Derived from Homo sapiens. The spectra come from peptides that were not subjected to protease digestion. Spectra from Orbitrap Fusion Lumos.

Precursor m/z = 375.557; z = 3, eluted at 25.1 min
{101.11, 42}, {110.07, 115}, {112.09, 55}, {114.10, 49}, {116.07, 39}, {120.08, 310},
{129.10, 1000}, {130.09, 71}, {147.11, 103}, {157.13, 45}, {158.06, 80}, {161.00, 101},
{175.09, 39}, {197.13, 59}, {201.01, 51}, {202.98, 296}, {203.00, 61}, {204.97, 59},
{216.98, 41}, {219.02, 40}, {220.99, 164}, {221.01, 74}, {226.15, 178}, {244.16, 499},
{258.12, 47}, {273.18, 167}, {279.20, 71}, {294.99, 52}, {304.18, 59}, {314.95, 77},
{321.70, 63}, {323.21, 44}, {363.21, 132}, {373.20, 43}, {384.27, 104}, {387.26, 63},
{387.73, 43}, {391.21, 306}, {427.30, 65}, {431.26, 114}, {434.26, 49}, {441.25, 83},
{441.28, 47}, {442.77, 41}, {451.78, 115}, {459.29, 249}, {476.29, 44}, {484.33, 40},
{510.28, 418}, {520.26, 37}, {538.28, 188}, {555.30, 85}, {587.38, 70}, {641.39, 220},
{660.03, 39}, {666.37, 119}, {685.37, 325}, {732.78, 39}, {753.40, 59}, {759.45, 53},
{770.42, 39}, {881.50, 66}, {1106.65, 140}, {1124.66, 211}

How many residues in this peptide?
A total of 9 residues.

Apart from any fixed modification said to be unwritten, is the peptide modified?
None to report.

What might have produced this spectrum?
RFSFKSKPK
ID confidence: 0.99

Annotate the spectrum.
147.11 -> y1; 244.16 -> y2; 459.29 -> y4; 587.38 -> y5; 304.18 -> b2; 391.21 -> b3; 538.28 -> b4; 666.37 -> b5; 753.40 -> b6; 881.50 -> b7; 441.25 -> b7++; 129.10 -> y1-H2O; 130.09 -> y1-NH3; 226.15 -> y2-H2O; 441.28 -> y4-H2O; 373.20 -> b3-H2O; 520.26 -> b4-H2O; 363.21 -> a3; 510.28 -> a4; 1124.66 -> precursor; 101.11 -> K immonium; 112.09 -> R-NH3 immonium; 120.08 -> F immonium